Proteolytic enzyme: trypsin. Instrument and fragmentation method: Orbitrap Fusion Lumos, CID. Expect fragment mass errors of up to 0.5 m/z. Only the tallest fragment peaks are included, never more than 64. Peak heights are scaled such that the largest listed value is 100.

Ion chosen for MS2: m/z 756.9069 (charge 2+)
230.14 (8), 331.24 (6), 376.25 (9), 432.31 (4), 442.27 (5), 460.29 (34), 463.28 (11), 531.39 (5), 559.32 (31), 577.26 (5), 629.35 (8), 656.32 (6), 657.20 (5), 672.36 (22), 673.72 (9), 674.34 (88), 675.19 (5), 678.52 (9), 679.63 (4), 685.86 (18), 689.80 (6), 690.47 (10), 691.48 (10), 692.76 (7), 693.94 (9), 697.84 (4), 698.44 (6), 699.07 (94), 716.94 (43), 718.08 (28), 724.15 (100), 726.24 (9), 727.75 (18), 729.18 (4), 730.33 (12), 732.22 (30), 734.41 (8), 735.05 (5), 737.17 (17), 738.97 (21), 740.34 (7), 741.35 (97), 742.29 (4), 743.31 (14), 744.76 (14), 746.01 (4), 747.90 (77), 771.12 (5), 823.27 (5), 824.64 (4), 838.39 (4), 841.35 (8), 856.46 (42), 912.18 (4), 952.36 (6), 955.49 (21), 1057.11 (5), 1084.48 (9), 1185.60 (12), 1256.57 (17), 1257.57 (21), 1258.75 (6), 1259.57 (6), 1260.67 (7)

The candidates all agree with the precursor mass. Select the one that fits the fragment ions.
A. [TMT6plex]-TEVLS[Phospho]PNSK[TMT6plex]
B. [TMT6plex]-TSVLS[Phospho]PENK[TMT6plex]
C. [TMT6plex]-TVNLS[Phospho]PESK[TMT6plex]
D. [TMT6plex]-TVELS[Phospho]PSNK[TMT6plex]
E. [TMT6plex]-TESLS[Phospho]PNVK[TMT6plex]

Chosen: A ([TMT6plex]-TEVLS[Phospho]PNSK[TMT6plex]). Matched fragment ions of the b and y series: 9 for A, 3 for B, 7 for C, 7 for D and 3 for E.

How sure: high
Interpreted peaks:
m/z 331.24: b1
m/z 376.25: y1
m/z 432.31: a2
m/z 442.27: b2-H2O
m/z 460.29: b2
m/z 463.28: y2
m/z 531.39: a3
m/z 559.32: b3
m/z 577.26: y3
m/z 656.32: y4-H2O
m/z 672.36: b4
m/z 674.34: y4
m/z 675.19: y4+i
m/z 741.35: b5-H3PO4
m/z 742.29: b5-H3PO4+i
m/z 743.31: y5-H3PO4
m/z 747.90: prec-H2O^2
m/z 823.27: y5-H2O
m/z 838.39: b6-H3PO4
m/z 841.35: y5
m/z 856.46: y6-H3PO4
m/z 952.36: b7-H3PO4
m/z 955.49: y7-H3PO4
m/z 1084.48: y8-H3PO4